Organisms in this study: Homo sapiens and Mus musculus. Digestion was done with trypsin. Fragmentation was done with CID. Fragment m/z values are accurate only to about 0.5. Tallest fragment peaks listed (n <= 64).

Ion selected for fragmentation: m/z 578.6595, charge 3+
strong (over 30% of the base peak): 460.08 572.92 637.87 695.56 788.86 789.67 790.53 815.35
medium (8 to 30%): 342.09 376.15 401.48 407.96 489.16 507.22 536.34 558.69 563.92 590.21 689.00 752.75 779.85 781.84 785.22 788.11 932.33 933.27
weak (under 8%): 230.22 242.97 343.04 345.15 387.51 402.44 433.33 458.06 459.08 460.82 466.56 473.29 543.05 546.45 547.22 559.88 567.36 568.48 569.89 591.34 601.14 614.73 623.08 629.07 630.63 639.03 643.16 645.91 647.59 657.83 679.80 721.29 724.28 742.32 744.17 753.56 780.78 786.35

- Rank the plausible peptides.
  (+229.16)-DDSVRPNMTLK(+229.16)
ID confidence: confident

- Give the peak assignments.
  637.87: y9²⁺, 460.08: b2, 695.56: y10²⁺, 401.48: b5²⁺, 376.15: y1, 489.16: y2, 932.33: y6, 785.22: b5-NH3, 590.21: y3, 507.22: b7²⁺, 933.27: y6 M+1, 345.15: b1, 466.56: y6²⁺, 547.22: b3, 721.29: y4, 786.35: b5-NH3 M+1, 591.34: y3 M+1, 679.80: b10²⁺

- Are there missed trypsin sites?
  No, none.

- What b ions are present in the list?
  b1, b2, b3, b5, b7 and b10.

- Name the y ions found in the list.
  y1, y2, y3, y4, y6, y9 and y10.

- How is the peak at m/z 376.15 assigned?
  The ion y1 accounts for m/z 376.15: the last residue (K), charge 1+.